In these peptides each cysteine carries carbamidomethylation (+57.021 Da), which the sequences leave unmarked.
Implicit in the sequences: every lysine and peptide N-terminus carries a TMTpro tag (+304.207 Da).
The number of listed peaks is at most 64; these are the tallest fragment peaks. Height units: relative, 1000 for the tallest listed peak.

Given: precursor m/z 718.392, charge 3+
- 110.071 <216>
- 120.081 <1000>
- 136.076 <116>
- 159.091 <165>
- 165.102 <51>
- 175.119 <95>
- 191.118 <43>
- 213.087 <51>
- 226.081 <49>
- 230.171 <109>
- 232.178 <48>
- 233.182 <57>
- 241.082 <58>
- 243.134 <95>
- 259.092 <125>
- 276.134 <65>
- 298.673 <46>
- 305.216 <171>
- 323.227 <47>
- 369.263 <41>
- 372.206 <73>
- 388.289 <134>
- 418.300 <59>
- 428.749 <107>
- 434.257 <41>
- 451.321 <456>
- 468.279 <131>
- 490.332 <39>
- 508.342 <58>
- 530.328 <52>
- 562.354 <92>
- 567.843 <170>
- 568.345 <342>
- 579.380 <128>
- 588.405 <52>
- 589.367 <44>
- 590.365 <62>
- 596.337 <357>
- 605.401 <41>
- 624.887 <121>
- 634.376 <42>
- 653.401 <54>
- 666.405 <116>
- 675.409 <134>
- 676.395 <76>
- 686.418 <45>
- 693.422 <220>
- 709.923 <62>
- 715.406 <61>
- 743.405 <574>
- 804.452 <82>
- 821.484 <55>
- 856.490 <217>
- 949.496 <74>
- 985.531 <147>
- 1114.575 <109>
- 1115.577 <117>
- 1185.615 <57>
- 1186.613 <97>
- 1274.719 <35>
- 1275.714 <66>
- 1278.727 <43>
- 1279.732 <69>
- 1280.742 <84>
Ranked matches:
1) YQFLEEAFQNQK 60%
2) YQFIEEAFQNQK 40%
The sequence fits with Ile and with Leu.
Fragment ions (best match):
* 120.08 = imm(F)
* 743.41 = b3
* 451.32 = y1
* 596.34 = b2
* 568.35 = a2
* 693.42 = y3
* 856.49 = b4
* 305.22 = intact tag
* 985.53 = b5
* 675.41 = y3-18
* 468.28 = b1
* 579.38 = y2
* 259.09 = internal EE
* 1115.58 = b6 iso1
* 136.08 = imm(Y)
* 1114.58 = b6
* 243.13 = internal LE
* 562.35 = y2-17
* 804.45 = y4-17
* 676.40 = y3-17
* 276.13 = internal QF
* 715.41 = a3
* 241.08 = internal EE-18
* 1185.62 = b7
* 821.48 = y4

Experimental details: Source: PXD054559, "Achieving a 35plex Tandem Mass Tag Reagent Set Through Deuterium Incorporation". Organism: Homo sapiens. Sample details: material: cells. Cleaved with trypsin. The data were collected using HCD fragmentation.